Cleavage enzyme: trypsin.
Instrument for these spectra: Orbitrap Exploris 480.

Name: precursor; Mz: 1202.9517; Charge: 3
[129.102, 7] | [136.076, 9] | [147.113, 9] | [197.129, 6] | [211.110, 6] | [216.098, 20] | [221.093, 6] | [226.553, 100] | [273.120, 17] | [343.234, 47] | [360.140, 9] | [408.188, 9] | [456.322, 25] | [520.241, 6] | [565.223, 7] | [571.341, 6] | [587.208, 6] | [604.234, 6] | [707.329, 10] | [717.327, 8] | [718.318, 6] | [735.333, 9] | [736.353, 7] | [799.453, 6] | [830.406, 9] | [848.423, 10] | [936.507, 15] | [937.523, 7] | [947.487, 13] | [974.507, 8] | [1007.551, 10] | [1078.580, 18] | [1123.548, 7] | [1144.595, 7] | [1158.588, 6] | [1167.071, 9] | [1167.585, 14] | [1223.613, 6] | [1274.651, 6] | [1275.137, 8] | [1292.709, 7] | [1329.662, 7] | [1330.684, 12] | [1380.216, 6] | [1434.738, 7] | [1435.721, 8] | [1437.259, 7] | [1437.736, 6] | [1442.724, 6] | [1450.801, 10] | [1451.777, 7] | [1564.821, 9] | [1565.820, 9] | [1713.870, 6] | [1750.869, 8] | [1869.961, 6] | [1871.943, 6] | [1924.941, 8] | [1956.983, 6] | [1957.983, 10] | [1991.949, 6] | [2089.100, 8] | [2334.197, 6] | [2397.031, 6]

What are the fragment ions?
147.113 = y1 +K, 343.234 = y3 +PV, 456.322 = y4 +I, 571.341 = y5 +D, 799.453 = y7 +EV, 936.507 = y8 +H, 1007.551 = y9 +A, 1078.580 = y10 +A, 1292.709 = y12 +TL, 1450.801 = y14 +SA, 1564.821 = y15 +N, 1869.961 = y18 +GTF, 1956.983 = y19 +S, 1123.548 = y22++ +SAM, 1167.071 = y23++ +S, 1223.613 = y24++ +I, 1330.684 = y26++ +IT, 1380.216 = y27++ +V, 216.098 = b2 +SQ, 273.120 = b3 +G, 565.223 = b5 +YE, 735.333 = b7 +GI, 848.423 = b8 +L, 947.487 = b9 +V, 129.102 = y1-H2O, 604.234 = b6-H2O, 717.327 = b7-H2O, 718.318 = b7-NH3, 830.406 = b8-H2O, 1144.595 = b11-NH3, 707.329 = a7, 197.129 = internal PV, 221.093 = internal GY, 136.076 = imm(Y), 1565.820 = y15 M+1, 1957.983 = y19 M+1

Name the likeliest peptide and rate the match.
1) SQGYEGILVITISSAMSGTFNSATLAAHEVDIPVK (prob. 99%)

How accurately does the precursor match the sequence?
The theoretical m/z is 1202.9502, which gives an error of +1.3 ppm.